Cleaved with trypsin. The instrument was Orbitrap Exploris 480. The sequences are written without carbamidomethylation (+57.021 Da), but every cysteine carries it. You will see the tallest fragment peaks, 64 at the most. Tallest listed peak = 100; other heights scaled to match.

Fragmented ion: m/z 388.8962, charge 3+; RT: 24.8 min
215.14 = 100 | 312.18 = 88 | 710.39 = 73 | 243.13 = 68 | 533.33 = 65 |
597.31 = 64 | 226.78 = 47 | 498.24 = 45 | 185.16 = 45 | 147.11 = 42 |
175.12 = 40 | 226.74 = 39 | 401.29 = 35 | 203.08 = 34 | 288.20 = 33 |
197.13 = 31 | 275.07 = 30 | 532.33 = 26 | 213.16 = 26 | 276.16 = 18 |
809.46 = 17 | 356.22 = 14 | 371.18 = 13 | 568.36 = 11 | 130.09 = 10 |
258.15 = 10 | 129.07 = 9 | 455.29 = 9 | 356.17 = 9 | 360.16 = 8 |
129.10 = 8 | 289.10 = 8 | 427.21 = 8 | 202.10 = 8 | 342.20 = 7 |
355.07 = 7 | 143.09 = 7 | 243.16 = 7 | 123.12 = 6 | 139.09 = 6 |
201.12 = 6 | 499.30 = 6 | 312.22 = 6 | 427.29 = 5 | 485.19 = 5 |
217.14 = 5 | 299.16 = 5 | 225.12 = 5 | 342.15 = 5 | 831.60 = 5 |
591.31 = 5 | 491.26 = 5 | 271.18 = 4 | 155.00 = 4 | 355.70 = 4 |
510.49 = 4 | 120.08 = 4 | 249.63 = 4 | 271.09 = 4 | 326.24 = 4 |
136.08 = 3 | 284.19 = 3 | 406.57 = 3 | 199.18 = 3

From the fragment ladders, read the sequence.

The 3+ precursor at m/z 388.8962 corresponds to a neutral mass of 1163.667 Da.

y ladder from the C-terminus, baseline water + proton = 19.018:
y1 175.12: +156.10 = R
y2 312.18: +137.06 = H
y3 427.21: +115.03 = D
y4 498.24: +71.03 = A
y5 597.31: +99.07 = V
y6 710.39: +113.08 = L/I
y7 809.46: +99.07 = V
From the last y ion to the intact peptide (MH+): 355.21 = residues not identified by this step

From the N-terminus, the b series, with one proton (1.007) as its origin:
b2 243.13: +242.12 = perhaps E + L/I, or K + N (order unknown)
b3 356.22: +113.09 = L/I
b4 455.29: +99.07 = V
b5 568.36: +113.07 = L/I

Together the steps give [gap 242.12]LVLVADHR, with each open stretch written as its mass. Any L could be I.

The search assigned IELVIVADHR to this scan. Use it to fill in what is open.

242.12: IE, 242.127 by calculation
The whole peptide comes to 1163.666 Da, against 1163.667 measured.

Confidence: 0.99
Explained peaks: {"a2": 215.14, "y2": 312.18, "y6": 710.39, "b2": 243.13, "y5": 597.31, "y4": 498.24, "int. LV-CO": 185.16, "y1": 175.12, "int. LV": 213.16, "y7": 809.46, "b3": 356.22, "b5": 568.36, "b4": 455.29, "y3": 427.21, "int. ELV": 342.20, "y5^2+": 299.16, "b2-H2O": 225.12, "y6^2+": 355.70, "y4^2+": 249.63, "int. LVI": 326.24}